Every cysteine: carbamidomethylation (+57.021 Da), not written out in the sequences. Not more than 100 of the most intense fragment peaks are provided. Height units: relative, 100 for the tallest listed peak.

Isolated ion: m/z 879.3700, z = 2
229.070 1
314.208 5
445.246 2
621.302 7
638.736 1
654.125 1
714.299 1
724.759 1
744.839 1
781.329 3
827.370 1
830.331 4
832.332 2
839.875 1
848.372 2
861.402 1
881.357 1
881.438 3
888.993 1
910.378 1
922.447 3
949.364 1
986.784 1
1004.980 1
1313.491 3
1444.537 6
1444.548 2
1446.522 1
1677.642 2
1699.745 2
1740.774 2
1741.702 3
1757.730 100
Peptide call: VK[hydroxyisobutyryl]MDCQECPEGYR
Confidence in the match: weak
Precursor neutral mass: 1756.725 Da
Annotated peaks:
* 621.302 = y(5)
* 781.329 = y(6)
* 910.378 = y(7)
* 1313.491 = y(10)
* 1444.537 = y(11)
* 314.208 = b(2)
* 445.246 = b(3)
* 848.372 = b(6)
* 1757.730 = p

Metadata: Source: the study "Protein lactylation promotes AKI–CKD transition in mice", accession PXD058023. Species: Mus musculus. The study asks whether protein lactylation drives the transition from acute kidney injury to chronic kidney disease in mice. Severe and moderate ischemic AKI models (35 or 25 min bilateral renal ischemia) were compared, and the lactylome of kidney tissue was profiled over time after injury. Conditions of this sample: material: kidney. The sample was digested using trypsin. Instrument of acquisition: timsTOF Pro. Peaks come from MaxQuant's processed lists, in which most multiply charged fragments are given as 1+.